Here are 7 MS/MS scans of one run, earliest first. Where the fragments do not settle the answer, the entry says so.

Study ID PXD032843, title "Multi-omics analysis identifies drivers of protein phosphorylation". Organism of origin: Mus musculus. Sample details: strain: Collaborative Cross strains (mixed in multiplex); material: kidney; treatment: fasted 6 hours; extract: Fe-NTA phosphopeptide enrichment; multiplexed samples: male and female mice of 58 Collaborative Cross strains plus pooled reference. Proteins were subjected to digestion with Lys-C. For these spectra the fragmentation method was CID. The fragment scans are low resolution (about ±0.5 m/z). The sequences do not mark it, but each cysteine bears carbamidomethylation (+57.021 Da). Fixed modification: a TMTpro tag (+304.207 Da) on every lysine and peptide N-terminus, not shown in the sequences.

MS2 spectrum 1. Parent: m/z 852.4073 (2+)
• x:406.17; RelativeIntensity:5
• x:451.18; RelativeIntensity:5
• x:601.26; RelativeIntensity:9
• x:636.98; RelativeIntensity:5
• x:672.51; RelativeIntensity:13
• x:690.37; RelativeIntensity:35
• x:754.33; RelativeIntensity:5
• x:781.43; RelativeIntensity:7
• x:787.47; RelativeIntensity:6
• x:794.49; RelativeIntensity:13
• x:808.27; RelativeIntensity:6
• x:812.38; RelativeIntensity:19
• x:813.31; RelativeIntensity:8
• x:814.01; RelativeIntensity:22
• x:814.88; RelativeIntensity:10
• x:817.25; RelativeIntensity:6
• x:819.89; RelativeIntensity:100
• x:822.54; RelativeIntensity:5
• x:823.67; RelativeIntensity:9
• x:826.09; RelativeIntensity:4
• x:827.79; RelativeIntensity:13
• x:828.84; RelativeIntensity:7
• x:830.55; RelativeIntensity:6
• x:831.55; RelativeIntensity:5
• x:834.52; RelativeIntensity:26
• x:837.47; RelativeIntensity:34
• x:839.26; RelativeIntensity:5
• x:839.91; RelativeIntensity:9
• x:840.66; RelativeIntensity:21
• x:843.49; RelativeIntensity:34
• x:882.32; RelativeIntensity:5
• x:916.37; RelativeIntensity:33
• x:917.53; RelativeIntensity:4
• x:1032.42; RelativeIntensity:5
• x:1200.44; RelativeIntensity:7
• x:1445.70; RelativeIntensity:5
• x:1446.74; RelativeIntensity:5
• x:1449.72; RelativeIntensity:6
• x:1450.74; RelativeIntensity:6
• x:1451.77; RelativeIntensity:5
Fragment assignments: 601.26 y6, 672.51 y7, 819.89 y8, 916.37 y9, 406.17 b1, 1032.42 b7, 1200.44 y13-H3PO4, 690.37 b5-H3PO4, 787.47 b6-H3PO4, 843.49 p-H2O²⁺, 917.53 y9 iso1
Peptide matches:
1. TGTGS(ph)PFAGNSPAR - moderate
2. TGT(ph)GSPFAGNSPAR - very weak
Same sequence; the site is what is uncertain.

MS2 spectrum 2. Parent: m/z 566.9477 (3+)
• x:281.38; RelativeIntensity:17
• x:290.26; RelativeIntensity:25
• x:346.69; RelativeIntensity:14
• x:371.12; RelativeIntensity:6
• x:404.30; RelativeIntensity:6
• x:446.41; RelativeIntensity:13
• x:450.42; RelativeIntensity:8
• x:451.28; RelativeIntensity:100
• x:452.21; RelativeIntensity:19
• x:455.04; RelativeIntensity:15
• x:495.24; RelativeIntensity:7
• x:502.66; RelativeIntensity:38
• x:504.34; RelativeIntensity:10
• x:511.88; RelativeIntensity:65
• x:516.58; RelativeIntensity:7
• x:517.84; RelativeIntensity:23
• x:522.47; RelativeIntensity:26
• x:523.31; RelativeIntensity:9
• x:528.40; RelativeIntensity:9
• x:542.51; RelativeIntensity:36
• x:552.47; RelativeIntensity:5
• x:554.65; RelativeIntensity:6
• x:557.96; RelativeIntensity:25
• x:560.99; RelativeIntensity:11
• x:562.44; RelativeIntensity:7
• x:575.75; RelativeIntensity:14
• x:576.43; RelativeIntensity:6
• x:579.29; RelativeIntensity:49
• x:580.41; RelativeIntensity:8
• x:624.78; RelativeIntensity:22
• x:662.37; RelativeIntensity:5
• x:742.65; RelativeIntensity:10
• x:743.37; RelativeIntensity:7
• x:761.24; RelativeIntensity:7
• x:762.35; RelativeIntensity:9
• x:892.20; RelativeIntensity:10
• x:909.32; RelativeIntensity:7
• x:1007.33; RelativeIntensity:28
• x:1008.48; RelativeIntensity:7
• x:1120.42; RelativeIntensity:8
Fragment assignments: 451.28 y1, 579.29 y2, 290.26 y2²⁺, 346.69 y3²⁺, 404.30 y4²⁺, 761.24 b4, 892.20 b5, 1007.33 b6, 504.34 b6²⁺, 1120.42 b7, 624.78 b8²⁺, 743.37 b4-H2O, 909.32 b6-H3PO4, 455.04 b6-H3PO4²⁺, 495.24 b6-H2O²⁺, 511.88 b7-H3PO4²⁺, 575.75 b8-H3PO4²⁺, 452.21 y1 iso1, 580.41 y2 iso1, 1008.48 b6 iso1
Peptide matches:
1. SS(ph)SDMDLQK - weak
2. S(ph)SSDMDLQK - very weak
3. SSS(ph)DMDLQK - very weak
Same sequence; the site is what is uncertain.

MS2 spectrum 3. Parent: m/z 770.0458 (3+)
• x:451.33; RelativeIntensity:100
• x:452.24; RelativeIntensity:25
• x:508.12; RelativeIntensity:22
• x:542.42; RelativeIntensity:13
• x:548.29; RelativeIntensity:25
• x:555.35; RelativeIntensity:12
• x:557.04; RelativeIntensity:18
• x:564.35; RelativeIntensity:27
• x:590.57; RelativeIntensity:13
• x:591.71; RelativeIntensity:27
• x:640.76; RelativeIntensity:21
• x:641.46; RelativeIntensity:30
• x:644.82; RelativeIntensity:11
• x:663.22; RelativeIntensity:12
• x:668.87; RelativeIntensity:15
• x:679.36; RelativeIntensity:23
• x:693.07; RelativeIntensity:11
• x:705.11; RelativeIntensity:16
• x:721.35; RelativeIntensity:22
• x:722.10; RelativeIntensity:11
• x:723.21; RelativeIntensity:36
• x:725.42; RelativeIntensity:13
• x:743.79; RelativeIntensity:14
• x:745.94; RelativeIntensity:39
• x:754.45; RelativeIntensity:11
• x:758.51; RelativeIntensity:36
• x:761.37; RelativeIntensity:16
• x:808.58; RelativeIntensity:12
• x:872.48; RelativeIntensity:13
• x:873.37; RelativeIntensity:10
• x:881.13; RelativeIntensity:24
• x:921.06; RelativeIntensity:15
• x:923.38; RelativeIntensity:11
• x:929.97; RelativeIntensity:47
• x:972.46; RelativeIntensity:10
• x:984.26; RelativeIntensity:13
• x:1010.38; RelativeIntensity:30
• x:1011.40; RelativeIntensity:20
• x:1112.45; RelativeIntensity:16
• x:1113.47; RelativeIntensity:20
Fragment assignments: 451.33 y1, 564.35 y2, 679.36 y3, 923.38 y5, 1010.38 y6, 921.06 y14²⁺, 984.26 b5, 1112.45 b7, 557.04 b7²⁺, 640.76 b9-H2O²⁺, 644.82 b10-H3PO4²⁺, 555.35 b2 or y7²⁺, 452.24 y1 iso1, 1011.40 y6 iso1
Peptide matches:
1. YSS(ph)VYGASVSDEDLK - weak
2. YS(ph)SVYGASVSDEDLK - very weak
3. YSSVY(ph)GASVSDEDLK - very weak
4. Y(ph)SSVYGASVSDEDLK - very weak
Same sequence; the site is what is uncertain.

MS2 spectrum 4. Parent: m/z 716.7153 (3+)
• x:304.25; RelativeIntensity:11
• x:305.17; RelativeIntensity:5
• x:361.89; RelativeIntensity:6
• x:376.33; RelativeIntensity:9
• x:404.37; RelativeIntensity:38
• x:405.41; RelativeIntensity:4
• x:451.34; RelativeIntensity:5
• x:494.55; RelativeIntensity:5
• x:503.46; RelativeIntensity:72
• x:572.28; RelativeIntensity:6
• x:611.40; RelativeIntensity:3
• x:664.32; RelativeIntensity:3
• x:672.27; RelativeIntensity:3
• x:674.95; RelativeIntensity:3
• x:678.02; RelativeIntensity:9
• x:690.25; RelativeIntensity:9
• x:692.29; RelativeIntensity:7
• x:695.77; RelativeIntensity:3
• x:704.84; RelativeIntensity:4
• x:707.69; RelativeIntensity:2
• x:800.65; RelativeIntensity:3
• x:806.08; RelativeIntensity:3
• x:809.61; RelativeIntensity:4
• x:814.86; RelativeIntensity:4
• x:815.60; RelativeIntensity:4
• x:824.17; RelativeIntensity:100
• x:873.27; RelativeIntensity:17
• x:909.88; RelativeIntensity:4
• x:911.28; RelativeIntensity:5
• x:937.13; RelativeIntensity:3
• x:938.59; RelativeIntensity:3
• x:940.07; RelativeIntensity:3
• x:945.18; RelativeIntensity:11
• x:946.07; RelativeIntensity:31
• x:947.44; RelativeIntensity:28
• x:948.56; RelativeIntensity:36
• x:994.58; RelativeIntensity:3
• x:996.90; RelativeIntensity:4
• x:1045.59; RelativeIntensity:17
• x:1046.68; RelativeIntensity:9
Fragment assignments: 451.34 y1, 304.25 y2²⁺, 361.89 y3²⁺, 503.46 y6²⁺, 873.27 y13²⁺, 404.37 b1, 611.40 y8-H3PO4²⁺, 1045.59 b8-H3PO4, 704.84 b11-H2O²⁺, 800.65 b13-H3PO4²⁺, 376.33 a1, 824.17 y13-H3PO4²⁺ or y12²⁺, 405.41 b1 iso1, 1046.68 b8-H3PO4 iso1
Peptide matches:
1. VPAIGSFS(ph)PGEDRK - strong
2. VPAIGS(ph)FSPGEDRK - very weak
Same sequence; the site is what is uncertain.
Chemical formula: C80[13C]14H153N20[15N]4O30P
Monoisotopic mass: 2147.1273 Da
Explained intensity: 60%
Bonds covered: 5 of 13
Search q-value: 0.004
Specificity: one end was not made by the enzyme
Residues the ladder does not order: P2-S8, P9-E11

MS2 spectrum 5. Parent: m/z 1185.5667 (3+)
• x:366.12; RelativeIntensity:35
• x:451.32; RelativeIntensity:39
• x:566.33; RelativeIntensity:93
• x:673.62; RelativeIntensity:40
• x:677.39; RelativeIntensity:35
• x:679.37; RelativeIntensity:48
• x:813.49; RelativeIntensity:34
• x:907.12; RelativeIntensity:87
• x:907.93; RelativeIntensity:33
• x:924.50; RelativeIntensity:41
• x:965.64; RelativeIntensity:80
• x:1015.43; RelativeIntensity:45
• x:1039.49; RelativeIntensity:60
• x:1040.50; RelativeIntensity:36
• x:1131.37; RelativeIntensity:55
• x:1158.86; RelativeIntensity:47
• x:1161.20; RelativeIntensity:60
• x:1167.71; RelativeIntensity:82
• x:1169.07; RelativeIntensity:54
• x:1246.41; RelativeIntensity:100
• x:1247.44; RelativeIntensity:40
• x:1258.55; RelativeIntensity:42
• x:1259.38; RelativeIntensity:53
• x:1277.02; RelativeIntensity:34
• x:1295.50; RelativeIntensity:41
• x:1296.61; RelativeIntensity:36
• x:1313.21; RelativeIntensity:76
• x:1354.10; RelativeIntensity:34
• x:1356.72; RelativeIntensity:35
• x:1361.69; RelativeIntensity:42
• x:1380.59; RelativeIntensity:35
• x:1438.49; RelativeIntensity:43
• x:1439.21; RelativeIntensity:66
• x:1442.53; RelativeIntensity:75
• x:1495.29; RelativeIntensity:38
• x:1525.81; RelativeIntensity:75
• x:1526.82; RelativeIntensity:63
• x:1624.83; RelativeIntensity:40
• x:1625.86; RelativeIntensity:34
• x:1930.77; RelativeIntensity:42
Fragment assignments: 451.32 y1, 566.33 y2, 679.37 y3, 924.50 y5, 1039.49 y6, 1167.71 y7, 1295.50 y8, 1525.81 y10, 1624.83 y11, 1277.02 y20²⁺, 1439.21 y23²⁺, 677.39 b4, 1131.37 b8, 1246.41 b9, 1442.53 b11, 965.64 b16²⁺, 1015.43 b17²⁺, 1258.55 b21²⁺, 1438.49 b24²⁺, 907.12 b15-H2O²⁺, 1040.50 y6 iso1, 1247.44 b9 iso1, 1296.61 y8 iso1, 1526.82 y10 iso1, 1625.86 y11 iso1
Peptide matches:
1. GTDVS(ph)SAEDPVESTAVVTEQQDNMIDK at M+1 - very weak
2. GTDVSS(ph)AEDPVESTAVVTEQQDNMIDK at M+1 - very weak
3. GTDVSS(ph)AEDPVESTAVVTEQ(deam)QDNMIDK - very weak
4. GTDVSS(ph)AEDPVESTAVVTEQQ(deam)DNMIDK - very weak

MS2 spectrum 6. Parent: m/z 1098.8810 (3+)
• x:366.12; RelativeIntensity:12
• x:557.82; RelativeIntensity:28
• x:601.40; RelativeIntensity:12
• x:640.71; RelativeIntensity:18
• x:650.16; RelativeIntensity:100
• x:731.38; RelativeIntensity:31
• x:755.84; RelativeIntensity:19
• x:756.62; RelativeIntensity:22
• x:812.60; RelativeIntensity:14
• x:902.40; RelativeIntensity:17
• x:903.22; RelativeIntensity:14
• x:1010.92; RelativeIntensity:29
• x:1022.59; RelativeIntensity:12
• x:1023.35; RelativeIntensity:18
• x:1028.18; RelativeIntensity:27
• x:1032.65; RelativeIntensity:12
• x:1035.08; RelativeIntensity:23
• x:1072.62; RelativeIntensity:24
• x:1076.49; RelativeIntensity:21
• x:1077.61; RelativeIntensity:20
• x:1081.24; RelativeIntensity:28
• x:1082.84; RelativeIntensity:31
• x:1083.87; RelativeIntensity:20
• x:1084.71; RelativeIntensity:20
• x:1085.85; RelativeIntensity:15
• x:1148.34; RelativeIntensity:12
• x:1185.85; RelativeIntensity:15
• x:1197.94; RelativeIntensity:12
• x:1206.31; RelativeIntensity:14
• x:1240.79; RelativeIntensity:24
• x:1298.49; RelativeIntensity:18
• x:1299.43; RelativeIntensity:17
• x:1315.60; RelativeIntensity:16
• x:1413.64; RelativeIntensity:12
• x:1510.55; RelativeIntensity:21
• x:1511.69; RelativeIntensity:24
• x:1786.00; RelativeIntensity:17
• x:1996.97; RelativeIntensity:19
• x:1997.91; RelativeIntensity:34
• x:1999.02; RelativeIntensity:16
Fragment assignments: 902.40 y6, 557.82 y8²⁺, 601.40 y9²⁺, 1298.49 y10, 650.16 y10²⁺, 1413.64 y11, 1510.55 y12, 755.84 y12²⁺, 812.60 y13²⁺, 1997.91 y16, 1028.18 y17²⁺, 756.62 y19³⁺, 731.38 b4, 1240.79 b9, 1996.97 b16, 1299.43 y10 iso1, 1511.69 y12 iso1, 1999.02 y16 iso1
Peptide matches:
1. VAQQPLSLVGCDVLPDPSPDHLY(ph)SFR - moderate
2. VAQQPLSLVGCDVLPDPSPDHLYS(ph)FR - very weak
Same sequence; the site is what is uncertain.

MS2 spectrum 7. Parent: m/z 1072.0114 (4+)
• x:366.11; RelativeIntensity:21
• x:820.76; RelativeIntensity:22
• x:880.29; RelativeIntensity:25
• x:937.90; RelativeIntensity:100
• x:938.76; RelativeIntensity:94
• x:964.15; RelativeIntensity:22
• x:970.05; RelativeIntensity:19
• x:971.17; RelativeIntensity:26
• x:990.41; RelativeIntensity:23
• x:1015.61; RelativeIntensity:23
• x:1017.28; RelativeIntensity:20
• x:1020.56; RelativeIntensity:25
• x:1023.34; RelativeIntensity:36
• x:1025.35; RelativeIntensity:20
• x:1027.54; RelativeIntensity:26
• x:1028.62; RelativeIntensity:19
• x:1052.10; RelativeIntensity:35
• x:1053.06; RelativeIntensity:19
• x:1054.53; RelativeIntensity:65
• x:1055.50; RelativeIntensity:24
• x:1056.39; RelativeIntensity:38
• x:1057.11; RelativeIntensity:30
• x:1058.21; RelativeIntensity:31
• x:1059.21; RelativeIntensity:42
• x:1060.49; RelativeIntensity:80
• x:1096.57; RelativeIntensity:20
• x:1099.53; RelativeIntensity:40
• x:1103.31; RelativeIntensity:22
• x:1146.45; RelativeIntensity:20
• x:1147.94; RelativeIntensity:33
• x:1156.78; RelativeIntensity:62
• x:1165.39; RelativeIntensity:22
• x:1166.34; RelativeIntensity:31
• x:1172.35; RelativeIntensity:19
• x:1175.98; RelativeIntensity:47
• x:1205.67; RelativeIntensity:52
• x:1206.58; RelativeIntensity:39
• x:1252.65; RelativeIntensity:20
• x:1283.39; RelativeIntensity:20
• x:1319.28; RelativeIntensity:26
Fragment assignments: none made
Peptide matches: unidentified